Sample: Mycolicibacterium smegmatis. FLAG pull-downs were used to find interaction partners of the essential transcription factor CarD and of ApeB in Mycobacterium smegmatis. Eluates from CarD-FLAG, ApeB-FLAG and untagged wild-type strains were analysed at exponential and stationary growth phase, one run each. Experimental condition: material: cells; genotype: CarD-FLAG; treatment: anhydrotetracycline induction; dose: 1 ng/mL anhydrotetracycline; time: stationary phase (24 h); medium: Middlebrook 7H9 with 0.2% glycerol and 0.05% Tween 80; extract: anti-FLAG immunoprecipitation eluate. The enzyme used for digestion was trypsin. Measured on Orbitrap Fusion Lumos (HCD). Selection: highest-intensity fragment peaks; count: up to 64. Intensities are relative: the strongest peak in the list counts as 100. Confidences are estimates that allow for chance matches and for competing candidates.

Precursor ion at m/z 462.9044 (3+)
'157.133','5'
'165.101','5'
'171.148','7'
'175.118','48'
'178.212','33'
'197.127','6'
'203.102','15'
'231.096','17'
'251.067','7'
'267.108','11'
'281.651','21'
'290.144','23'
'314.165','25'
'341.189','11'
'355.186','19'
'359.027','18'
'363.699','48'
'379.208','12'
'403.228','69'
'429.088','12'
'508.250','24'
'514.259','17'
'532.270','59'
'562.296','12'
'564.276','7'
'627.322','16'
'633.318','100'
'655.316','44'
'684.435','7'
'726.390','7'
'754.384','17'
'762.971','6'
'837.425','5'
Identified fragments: y1 +R at 175.118, y2 +D at 290.144, y3 +L at 403.228, y4 +E at 532.270, y5 +T at 633.318, b4 at 379.208, b5 +E at 508.250, b6 +F at 655.316, b7 +V at 754.384, y4-H2O at 514.259, y9-H2O^2 at 564.276, b8-H2O at 837.425, a6 at 627.322, a7 at 726.390, int(TE-CO) at 203.102, int(TE) at 231.096, int(HE) at 267.108
Likeliest peptide: AGLHEFVTELDR (0.99)
PTMs: none
Monoisotopic mass: 1385.6939 Da
Share of listed intensity explained: 67%
Bonds covered: 8 of 11
Organism: Mycolicibacterium smegmatis
Precursor neutral mass: 1385.691 Da
Residues the ladder does not order: A1-H4